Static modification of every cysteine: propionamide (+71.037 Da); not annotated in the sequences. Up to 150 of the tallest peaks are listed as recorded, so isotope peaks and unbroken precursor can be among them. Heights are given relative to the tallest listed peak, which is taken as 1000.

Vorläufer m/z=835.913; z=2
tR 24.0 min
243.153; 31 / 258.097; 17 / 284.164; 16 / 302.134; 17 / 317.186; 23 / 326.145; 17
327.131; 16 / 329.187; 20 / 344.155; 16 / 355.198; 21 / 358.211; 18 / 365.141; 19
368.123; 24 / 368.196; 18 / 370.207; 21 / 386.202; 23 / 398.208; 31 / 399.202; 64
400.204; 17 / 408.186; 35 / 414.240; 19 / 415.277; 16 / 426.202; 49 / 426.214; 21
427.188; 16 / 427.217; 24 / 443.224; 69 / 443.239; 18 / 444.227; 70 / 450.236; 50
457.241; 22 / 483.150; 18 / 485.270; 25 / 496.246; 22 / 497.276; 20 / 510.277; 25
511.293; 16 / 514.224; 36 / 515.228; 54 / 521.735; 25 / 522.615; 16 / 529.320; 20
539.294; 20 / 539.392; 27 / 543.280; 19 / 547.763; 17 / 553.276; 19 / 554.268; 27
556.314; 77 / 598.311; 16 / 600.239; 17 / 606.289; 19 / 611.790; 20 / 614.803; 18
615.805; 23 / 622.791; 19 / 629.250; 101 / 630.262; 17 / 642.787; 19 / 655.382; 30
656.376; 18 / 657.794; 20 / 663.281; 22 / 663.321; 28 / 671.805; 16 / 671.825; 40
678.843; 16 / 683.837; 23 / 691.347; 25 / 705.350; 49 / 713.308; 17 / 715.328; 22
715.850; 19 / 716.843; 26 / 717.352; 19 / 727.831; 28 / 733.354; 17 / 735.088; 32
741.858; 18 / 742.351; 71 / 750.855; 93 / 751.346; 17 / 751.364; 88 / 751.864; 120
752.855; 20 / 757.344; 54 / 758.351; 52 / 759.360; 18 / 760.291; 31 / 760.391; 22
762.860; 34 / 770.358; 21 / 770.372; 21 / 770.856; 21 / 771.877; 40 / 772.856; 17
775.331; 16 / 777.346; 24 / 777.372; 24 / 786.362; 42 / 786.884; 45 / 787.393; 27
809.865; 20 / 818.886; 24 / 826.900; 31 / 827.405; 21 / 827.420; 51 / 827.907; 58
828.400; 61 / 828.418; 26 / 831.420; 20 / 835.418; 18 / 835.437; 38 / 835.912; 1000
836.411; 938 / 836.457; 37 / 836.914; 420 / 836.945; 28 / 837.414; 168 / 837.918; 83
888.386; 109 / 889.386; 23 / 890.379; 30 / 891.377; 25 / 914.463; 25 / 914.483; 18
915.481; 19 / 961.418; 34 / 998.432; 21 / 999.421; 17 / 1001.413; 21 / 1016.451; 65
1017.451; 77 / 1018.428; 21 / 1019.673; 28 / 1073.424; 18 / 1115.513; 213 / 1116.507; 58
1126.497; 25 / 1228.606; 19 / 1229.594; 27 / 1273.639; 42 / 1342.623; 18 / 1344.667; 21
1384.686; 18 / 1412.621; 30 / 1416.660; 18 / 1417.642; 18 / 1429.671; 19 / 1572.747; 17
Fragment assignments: [(399.202, "y3"), (514.224, "y4"), (629.250, "y5"), (757.344, "y6"), (888.386, "y7"), (1016.451, "y8"), (1115.513, "y9"), (1228.606, "y10"), (614.803, "y10 2+"), (1342.623, "y11"), (671.825, "y11 2+"), (1429.671, "y12"), (715.328, "y12 2+"), (750.855, "y13 2+"), (786.362, "y14 2+"), (329.187, "b4"), (443.224, "b5"), (556.314, "b6"), (655.382, "b7"), (914.483, "b9"), (705.350, "b13 2+"), (762.860, "b14 2+"), (998.432, "y8-H2O"), (999.421, "y8-NH3"), (606.289, "y10-NH3 2+"), (663.321, "y11-NH3 2+"), (1412.621, "y12-NH3"), (741.858, "y13-H2O 2+"), (742.351, "y13-NH3 2+"), (777.372, "y14-H2O 2+"), (426.202, "b5-NH3"), (826.900, "parent-H2O 2+"), (835.912, "parent 2+"), (344.155, "int(AASN)"), (386.202, "int(ASNI)"), (483.150, "int(DDHD)"), (400.204, "y3 13C"), (758.351, "y6 13C"), (759.360, "y6 13C2"), (827.405, "parent-H2O 2+ 13C"), (836.411, "parent 2+ 13C"), (836.914, "parent 2+ 13C2"), (837.414, "parent 2+ 13C3"), (889.386, "y7 13C"), (915.481, "b9 13C"), (1017.451, "y8 13C"), (1116.507, "y9 13C")]
Likeliest peptide: VAASNIVQMKDDHDK 99%
PTMs: none; Chemical formula: C69H115N21O25S; Theoretical neutral mass: 1669.8094 Da; Share of listed intensity explained: 62%; Bonds covered: 14 of 14; Organism: Homo sapiens

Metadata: Species: Homo sapiens. The peptides result from digestion with trypsin. Source instrument: timsTOF Pro.